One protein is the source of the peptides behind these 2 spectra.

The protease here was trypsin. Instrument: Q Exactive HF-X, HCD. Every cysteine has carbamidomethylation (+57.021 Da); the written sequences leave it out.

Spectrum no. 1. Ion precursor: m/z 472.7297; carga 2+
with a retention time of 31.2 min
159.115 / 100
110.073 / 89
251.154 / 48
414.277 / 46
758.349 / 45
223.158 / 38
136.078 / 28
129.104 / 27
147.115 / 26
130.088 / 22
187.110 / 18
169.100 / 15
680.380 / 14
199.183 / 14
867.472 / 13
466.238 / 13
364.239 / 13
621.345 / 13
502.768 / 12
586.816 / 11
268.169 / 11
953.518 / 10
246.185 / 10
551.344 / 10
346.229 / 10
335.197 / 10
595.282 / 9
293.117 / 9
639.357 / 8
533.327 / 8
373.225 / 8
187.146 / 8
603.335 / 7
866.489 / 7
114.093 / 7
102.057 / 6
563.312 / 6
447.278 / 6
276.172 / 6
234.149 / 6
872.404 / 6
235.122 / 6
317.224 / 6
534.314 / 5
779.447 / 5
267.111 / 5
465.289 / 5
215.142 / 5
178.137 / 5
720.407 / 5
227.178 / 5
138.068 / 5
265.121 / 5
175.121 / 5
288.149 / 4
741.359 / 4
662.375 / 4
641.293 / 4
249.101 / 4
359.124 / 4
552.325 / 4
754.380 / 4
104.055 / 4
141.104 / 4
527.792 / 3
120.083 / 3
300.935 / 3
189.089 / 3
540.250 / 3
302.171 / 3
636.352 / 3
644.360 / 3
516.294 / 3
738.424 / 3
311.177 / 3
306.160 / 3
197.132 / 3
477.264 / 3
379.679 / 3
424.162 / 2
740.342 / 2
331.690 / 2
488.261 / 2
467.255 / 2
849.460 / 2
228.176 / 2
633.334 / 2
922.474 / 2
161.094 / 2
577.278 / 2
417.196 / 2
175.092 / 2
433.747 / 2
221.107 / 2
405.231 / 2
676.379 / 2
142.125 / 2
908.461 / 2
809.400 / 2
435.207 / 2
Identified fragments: 147.115 y1 +K | 234.149 y2 +S | 335.197 y3 +T | 466.238 y4 +M | 595.282 y5 +E | 758.349 y6 +Y | 379.679 y6++ | 187.110 b2 +SV | 129.104 y1-H2O | 130.088 y1-NH3 | 577.278 y5-H2O | 740.342 y6-H2O | 169.100 b2-H2O | 159.115 a2 | 424.162 internal-YEM | 102.057 E immonium | 104.055 M immonium | 136.078 Y immonium
Candidates:
  SVYEMTSK (confident, 99%)
Further peaks fit a co-eluting peptide: HLITSSVEHPAVK [z=3] - 246.185 y2 | 251.154 b2 | 317.224 y3 | 364.239 b3 | 414.277 y4 | 465.289 b4 | 552.325 b5 | 639.357 b6 | 680.380 y6 | 738.424 b7 | 779.447 y7 | 866.489 y8 | 867.472 b8 | 953.518 y9

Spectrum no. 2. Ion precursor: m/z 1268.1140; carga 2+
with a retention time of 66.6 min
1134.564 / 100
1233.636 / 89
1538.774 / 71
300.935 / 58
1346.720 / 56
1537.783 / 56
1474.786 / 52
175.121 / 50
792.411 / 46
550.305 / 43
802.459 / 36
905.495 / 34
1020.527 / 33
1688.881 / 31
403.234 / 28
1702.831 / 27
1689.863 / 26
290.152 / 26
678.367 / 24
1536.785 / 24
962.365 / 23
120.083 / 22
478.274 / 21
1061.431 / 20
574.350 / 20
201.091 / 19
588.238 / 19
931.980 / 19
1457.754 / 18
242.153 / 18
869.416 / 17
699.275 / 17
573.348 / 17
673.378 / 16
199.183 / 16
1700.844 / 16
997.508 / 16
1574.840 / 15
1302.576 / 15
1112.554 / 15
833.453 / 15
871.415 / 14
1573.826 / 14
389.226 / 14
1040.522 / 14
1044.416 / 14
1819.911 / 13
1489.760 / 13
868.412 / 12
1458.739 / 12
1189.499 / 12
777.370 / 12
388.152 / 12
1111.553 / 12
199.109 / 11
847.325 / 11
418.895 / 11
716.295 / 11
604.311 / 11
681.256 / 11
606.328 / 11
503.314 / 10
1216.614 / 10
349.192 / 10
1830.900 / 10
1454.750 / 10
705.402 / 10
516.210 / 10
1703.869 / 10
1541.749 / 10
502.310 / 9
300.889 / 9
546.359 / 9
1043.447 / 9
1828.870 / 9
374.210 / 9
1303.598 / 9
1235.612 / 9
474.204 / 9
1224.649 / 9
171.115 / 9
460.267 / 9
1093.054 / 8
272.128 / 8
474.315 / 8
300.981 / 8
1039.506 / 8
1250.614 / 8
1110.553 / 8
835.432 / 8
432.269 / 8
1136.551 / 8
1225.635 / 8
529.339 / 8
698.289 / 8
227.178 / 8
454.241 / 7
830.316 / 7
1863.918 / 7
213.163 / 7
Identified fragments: 175.121 y1 +R | 290.152 y2 +D | 403.234 y3 +L | 550.305 y4 +F | 678.367 y5 +Q | 792.411 y6 +N | 905.495 y7 +L | 1020.527 y8 +D | 1134.564 y9 +N | 1233.636 y10 +V | 1346.720 y11 +I | 1474.786 y12 +Q | 1688.881 y14 +DV | 1819.911 y15 +M | 201.091 b2 +AE | 272.128 b3 +A | 588.238 b6 +SND | 716.295 b7 +Q | 847.325 b8 +M | 962.365 b9 +D | 1061.431 b10 +V | 1189.499 b11 +Q | 1302.576 b12 +I | 1216.614 y10-NH3 | 1457.754 y12-NH3 | 698.289 b7-H2O | 699.275 b7-NH3 | 830.316 b8-NH3 | 1044.416 b10-NH3 | 213.163 internal-IV | 242.153 internal-QI | 388.152 internal-ASND | 389.226 internal-QFL | 474.204 internal-QMDV | 120.083 F immonium
Candidates:
  AEASNDQMDVQIVNDLNQFLDR (confident, 99%)

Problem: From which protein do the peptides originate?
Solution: Toxic anion resistance protein (RAK27_16020, A0AAW9JZT9, Carnobacterium maltaromaticum).

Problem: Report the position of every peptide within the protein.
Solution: SVYEMTSK (149-156), AEASNDQMDVQIVNDLNQFLDR (225-246).

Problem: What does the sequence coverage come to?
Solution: Sequence coverage: 30/408 residues, 7%.